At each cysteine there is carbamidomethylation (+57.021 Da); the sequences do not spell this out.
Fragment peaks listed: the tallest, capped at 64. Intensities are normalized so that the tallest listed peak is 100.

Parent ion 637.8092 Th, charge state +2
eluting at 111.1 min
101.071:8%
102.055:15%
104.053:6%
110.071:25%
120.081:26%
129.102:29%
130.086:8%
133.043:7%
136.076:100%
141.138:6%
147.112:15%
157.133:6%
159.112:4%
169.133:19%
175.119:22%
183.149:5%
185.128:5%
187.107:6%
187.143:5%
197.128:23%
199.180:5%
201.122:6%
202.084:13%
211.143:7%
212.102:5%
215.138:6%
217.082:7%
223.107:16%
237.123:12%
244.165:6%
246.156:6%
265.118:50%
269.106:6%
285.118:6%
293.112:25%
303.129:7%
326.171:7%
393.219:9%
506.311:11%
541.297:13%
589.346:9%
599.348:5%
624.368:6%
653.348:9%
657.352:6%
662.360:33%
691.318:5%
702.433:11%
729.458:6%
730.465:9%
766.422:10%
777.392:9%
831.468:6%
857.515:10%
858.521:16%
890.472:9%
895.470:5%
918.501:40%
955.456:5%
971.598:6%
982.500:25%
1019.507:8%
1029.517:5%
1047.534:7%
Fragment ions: 175.119 y1 +R | 246.156 y2 +A | 393.219 y3 +F | 506.311 y4 +I | 653.348 y5 +M(ox) | 766.422 y6 +L | 895.470 y7 +E | 982.500 y8 +S | 293.112 b2 +YE | 589.346 y5-CH4SO | 702.433 y6-CH4SO | 831.468 y7-CH4SO | 918.501 y8-CH4SO | 265.118 a2 | 102.055 imm(E) | 104.053 imm(M) | 120.081 imm(F) | 136.076 imm(Y)
Candidate peptides:
1. YESELM(ox)IFAR: 99%
Mods: oxidation on M6 | Monoisotopic mass: 1273.6013 Da | Error: +2.0 ppm | Matched intensity: 47% | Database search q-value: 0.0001 | Protein: [F-actin]-monooxygenase MICAL3 (Mical3, Q8CJ19) | Organism: Mus musculus | Order taken from the database: Y1-E2

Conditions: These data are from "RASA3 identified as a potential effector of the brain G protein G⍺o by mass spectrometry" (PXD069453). The sample comes from Mus musculus. Recorded for this sample: material: whole brain lysate immunoprecipitate; treatment: anti-Gαo IP, GTPγS; dose: 100 µM nucleotide; extract: gel plug in-gel tryptic digest. Proteins were cut into peptides with trypsin. Mass spectrometer Q Exactive Plus, fragmentation HCD.